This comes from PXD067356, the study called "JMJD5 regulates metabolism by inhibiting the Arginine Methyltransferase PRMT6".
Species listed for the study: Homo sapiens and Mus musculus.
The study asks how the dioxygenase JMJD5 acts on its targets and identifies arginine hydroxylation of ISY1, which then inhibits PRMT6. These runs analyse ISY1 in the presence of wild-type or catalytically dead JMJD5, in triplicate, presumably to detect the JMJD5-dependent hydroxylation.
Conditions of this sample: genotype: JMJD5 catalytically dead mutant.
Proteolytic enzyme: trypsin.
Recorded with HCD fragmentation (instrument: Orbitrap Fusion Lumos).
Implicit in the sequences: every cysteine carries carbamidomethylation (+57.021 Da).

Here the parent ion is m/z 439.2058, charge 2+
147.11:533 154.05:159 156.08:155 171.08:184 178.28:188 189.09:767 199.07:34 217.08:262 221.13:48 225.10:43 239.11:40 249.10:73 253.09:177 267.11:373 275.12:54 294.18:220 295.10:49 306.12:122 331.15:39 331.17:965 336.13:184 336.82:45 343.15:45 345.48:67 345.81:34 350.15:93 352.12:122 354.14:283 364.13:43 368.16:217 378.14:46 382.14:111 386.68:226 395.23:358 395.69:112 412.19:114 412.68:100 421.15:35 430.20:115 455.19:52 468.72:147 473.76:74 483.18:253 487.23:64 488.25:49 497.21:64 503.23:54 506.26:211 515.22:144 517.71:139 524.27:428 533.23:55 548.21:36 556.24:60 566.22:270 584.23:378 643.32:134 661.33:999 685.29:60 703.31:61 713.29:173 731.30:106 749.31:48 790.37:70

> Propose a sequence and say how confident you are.
SEHETFK - confident, 99%

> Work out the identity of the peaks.
  147.11 y1
  294.18 y2
  395.23 y3
  524.27 y4
  661.33 y5
  331.17 y5^2
  790.37 y6
  395.69 y6^2
  217.08 b2
  354.14 b3
  483.18 b4
  584.23 b5
  731.30 b6
  506.26 y4-H2O
  643.32 y5-H2O
  386.68 y6-H2O^2
  199.07 b2-H2O
  336.13 b3-H2O
  566.22 b5-H2O
  713.29 b6-H2O
  189.09 a2
  455.19 a4
  556.24 a5
  703.31 a6
  430.20 precursor-H2O^2
  239.11 EH-CO internal
  249.10 EH-H2O internal
  267.11 EH internal
  350.15 HET-H2O internal
  368.16 HET internal
  515.22 HETF internal

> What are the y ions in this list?
y1, y2, y3, y4, y5 and y6.